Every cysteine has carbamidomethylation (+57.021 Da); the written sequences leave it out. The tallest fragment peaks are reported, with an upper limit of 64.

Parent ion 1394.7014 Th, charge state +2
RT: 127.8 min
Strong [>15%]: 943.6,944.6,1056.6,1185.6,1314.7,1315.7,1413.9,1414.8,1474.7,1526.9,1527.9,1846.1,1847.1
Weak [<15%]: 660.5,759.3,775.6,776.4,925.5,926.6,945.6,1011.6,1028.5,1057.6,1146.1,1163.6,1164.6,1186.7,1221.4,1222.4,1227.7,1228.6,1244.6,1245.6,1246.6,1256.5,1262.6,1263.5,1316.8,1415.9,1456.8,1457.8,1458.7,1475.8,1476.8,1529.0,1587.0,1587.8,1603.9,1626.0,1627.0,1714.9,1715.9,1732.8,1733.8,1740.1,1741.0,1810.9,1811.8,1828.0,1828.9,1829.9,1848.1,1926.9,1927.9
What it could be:
1) AYINQGESGENVLVEEIPADLVETAK	90%
PTMs: none
Elemental formula: C121H194N30O45
Calculated mass: 2787.3814 Da
Precursor mass error: +2.4 ppm
Matched intensity: 86%
Backbone bonds with an ion: 11 of 25
Protein: Elongation factor G 2 (fusA2, Q6MP77)
Position in protein: 186-211
Taxon: Bdellovibrio bacteriovorus
Assigned peaks: y(9) 943.6, y(12) 1314.7, y(14) 1526.9, y(9) 13C 944.6, b(17) 1846.1, b(17) 13C 1847.1, y(12) 13C 1315.7, y(14) 13C 1527.9, b(14) 1474.7, y(13) 1413.9, y(13) 13C 1414.8, y(11) 1185.6, y(10) 1056.6, b(12) 1262.6, b(17)-NH3 1828.9, b(14) 13C 1475.8, b(14)-NH3 1457.8, y(10) 13C 1057.6, b(12) 13C 1263.5, y(16) 1740.1, y(11) 13C 1186.7, b(12)-NH3 1245.6, b(16) 13C 1733.8, b(16) 1732.8, y(16) 13C 1741.0, b(14)-NH3 13C 1458.7, b(17)-H2O 1828.0, b(15) 1603.9, y(6) 660.5, b(14)-H2O 1456.8, b(16)-NH3 1715.9, b(17)-NH3 13C 1829.9, y(15) 1626.0, y(9)-H2O 925.5, y(7) 775.6, b(12)-NH3 13C 1246.6, b(12)-H2O 1244.6, b(11) 1163.6, b(16)-H2O 1714.9, b(7)-NH3 759.3, b(7) 776.4

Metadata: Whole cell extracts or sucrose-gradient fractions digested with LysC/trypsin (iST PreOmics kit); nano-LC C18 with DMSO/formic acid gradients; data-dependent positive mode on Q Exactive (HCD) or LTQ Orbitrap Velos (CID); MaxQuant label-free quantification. Sample details: organism: Bdellovibrio bacteriovorus; material: cells; extract: sucrose gradient top fraction (soluble cytosolic proteins); method: LTQ Orbitrap Velos, CID, 120 min stepped gradient. Enzyme: trypsin. MS2 fragmentation method: CID. Fragment m/z values are accurate only to about 0.5.